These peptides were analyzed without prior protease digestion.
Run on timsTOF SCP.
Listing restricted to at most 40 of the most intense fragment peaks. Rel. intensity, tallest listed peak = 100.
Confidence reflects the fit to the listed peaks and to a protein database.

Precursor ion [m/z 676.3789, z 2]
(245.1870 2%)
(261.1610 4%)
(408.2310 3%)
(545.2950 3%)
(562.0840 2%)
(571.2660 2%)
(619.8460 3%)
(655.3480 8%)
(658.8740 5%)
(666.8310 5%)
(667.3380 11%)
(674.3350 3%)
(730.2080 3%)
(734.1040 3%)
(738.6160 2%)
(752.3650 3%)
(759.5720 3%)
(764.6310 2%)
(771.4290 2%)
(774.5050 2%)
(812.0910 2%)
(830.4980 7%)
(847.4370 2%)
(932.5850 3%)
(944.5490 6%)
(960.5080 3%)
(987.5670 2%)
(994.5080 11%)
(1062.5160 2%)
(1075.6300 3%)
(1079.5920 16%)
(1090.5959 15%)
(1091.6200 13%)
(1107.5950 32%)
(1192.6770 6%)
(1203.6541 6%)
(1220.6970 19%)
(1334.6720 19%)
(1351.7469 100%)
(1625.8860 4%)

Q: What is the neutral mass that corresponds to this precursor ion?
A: Subtract 1.00728 from the m/z and multiply the result by 2: 1350.743 Da.

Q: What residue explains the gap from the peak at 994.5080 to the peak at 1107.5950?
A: The spacing comes out at 113.0870. That corresponds to leucine or isoleucine (L/I), residue mass 113.0841.

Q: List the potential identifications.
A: FLFNTENKLLL (strong)

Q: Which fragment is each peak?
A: 245.1870 = y2, 830.4980 = y7, 944.5490 = y8, 1091.6200 = y9, 261.1610 = b2, 408.2310 = b3, 752.3650 = b6, 994.5080 = b8, 1107.5950 = b9, 1220.6970 = b10, 545.2950 = b9-H2O(2+), 1203.6541 = b10-NH3, 1079.5920 = a9, 1192.6770 = a10

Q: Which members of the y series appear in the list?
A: y2, y7, y8 and y9.

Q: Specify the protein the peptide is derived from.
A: Isopentenyl-diphosphate Delta-isomerase 1 (IDI1, Q13907), residues 57 to 67.